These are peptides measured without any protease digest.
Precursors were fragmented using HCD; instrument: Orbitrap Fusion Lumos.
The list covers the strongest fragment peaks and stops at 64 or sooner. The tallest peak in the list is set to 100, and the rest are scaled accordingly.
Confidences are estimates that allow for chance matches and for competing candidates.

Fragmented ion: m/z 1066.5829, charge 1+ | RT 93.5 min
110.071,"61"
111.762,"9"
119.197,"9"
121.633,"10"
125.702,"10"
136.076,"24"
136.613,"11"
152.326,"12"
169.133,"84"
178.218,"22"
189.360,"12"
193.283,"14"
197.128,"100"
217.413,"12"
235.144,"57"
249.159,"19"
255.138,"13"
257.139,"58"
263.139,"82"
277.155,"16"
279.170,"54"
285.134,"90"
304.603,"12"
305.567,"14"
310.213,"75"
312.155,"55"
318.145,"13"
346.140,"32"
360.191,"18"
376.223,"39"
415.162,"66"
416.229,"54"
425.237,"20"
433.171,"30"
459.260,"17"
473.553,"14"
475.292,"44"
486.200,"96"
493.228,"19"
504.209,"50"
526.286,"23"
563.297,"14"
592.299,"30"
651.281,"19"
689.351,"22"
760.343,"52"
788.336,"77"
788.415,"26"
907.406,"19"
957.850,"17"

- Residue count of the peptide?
  Its length is 9 residues.

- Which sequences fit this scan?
  VYLTDPVLF
Confidence in the match: firm
Also possible: n/a

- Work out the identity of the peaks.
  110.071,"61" none
111.762,"9" none
119.197,"9" none
121.633,"10" none
125.702,"10" none
136.076,"24" imm(Y)
136.613,"11" none
152.326,"12" none
169.133,"84" none
178.218,"22" none
189.360,"12" none
193.283,"14" none
197.128,"100" none
217.413,"12" none
235.144,"57" a2
249.159,"19" none
255.138,"13" none
257.139,"58" none
263.139,"82" b2
277.155,"16" none
279.170,"54" y2
285.134,"90" none
304.603,"12" none
305.567,"14" none
310.213,"75" int(PVL)
312.155,"55" int(DPV)
318.145,"13" none
346.140,"32" none
360.191,"18" none
376.223,"39" b3
415.162,"66" none
416.229,"54" none
425.237,"20" int(DPVL)
433.171,"30" none
459.260,"17" b4-H2O
473.553,"14" none
475.292,"44" y4
486.200,"96" none
493.228,"19" int(YLTD)
504.209,"50" none
526.286,"23" none
563.297,"14" none
592.299,"30" b5
651.281,"19" none
689.351,"22" b6
760.343,"52" none
788.336,"77" none
788.415,"26" b7
907.406,"19" none
957.850,"17" none

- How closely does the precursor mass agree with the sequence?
  By calculation the m/z is 1066.5819, which means an error of +0.9 ppm.

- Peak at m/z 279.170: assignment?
  The peak at m/z 279.170 comes from y2, that is, the last 2 residues (LF), charge 1+.

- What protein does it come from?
  Adhesion G protein-coupled receptor L2 (ADGRL2, O95490), residues 765 to 773.